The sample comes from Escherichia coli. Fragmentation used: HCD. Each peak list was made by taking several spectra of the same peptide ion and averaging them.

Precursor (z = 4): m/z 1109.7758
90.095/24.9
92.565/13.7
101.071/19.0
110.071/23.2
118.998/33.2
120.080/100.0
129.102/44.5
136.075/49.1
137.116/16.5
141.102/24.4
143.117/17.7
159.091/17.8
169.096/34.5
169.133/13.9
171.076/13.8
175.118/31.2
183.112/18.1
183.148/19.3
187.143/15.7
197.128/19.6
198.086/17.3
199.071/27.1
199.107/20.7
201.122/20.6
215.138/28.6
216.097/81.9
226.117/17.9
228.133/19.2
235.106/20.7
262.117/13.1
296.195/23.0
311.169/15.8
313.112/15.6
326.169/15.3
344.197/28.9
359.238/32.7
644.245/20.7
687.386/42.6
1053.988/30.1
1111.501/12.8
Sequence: NTDFFGLVDGLNFAVQYQGKN[Deamidated]GNPSGEGFTSGVTNN[Deamidated]GRDALR (55%) / something unlisted (45%)
Annotated peaks:
immonium Q 101.071
immonium F 120.080
immonium Y 136.075
y1 175.118
int. VT-H2O 183.112
b2-H2O 198.086
b2-NH3 199.071
int. VT 201.122
b2 216.097
int. LN 228.133
int. NF 262.117
b3-H2O 313.112
y6 2+ 344.197
y3 359.238
y6 687.386
y21 2+ 1053.988
y22 2+ 1111.501